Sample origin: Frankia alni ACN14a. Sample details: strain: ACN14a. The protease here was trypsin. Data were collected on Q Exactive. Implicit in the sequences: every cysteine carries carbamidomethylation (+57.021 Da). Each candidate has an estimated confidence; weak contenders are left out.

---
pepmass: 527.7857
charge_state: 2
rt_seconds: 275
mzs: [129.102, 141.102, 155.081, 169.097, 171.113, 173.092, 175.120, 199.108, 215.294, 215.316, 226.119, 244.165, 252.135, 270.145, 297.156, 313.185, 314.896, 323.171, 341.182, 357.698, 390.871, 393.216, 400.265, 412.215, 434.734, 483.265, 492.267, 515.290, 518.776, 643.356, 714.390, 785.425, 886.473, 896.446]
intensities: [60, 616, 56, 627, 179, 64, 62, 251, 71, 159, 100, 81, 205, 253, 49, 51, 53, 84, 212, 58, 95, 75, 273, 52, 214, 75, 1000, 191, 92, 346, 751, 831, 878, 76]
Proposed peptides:
#1 APTAAQDRPK: 0.99
Modifications: none
Elemental formula: C44H75N15O15
Monoisotopic mass: 1053.5567 Da
Protein match: Peptidyl-prolyl cis-trans isomerase (fkpA, Q0RB00)
Protein positions: 151-160
Residues the ladder does not order: P9-K10
Peaks accounted for: [(129.102, "y1-H2O"), (141.102, "a2"), (155.081, "int TA-H2O"), (169.097, "b2"), (171.113, "int PT-CO"), (173.092, "int TA"), (199.108, "int PT"), (244.165, "y2"), (252.135, "b3-H2O"), (270.145, "b3"), (313.185, "a4"), (323.171, "b4-H2O"), (341.182, "b4"), (357.698, "y6^2"), (393.216, "y7^2"), (400.265, "y3"), (412.215, "b5"), (434.734, "y8-H2O^2"), (483.265, "y9-H2O^2"), (492.267, "y9^2"), (515.290, "y4"), (518.776, "p-H2O^2"), (643.356, "y5"), (714.390, "y6"), (785.425, "y7"), (886.473, "y8")]